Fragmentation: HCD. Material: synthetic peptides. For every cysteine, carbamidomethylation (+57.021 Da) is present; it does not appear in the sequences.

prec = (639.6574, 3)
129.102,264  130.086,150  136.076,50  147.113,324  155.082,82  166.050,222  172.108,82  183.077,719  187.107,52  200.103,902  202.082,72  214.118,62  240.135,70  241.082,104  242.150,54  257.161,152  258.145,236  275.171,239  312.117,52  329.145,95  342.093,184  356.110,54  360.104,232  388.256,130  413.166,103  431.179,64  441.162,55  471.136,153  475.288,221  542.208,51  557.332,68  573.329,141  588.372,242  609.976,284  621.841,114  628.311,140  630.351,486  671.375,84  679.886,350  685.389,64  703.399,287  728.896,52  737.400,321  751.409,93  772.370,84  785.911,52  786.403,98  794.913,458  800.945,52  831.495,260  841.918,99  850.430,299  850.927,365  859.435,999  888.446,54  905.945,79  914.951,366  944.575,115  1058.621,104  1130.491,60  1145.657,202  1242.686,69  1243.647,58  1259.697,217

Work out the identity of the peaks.
147.113  y1
275.171  y2
388.256  y3
475.288  y4
588.372  y5
703.399  y6
831.495  y7
944.575  y8
1058.621  y9
1145.657  y10
573.329  y10^2
1259.697  y11
630.351  y11^2
679.886  y12^2
737.400  y13^2
794.913  y14^2
859.435  y15^2
200.103  b2
329.145  b3
129.102  y1-H2O
130.086  y1-NH3
257.161  y2-H2O
258.145  y2-NH3
685.389  y6-H2O
621.841  y11-NH3^2
671.375  y12-NH3^2
785.911  y14-H2O^2
786.403  y14-NH3^2
850.430  y15-H2O^2
850.927  y15-NH3^2
914.951  y16-NH3^2
183.077  b2-NH3
312.117  b3-NH3
172.108  a2
202.082  int NS
214.118  int VN
242.150  int LQ
342.093  int EDD-H2O
360.104  int EDD

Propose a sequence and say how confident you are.
AQEDDVNSNLKDLSLQK (very high, 99%)

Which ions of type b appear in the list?
b2 and b3.

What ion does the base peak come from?
The signal at m/z 859.435 is annotated y15^2: the last 15 residues (EDDVNSNLKDLSLQK), charge 2+.

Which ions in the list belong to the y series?
y1, y2, y3, y4, y5, y6, y7, y8, y9, y10, y11, y12, y13, y14 and y15.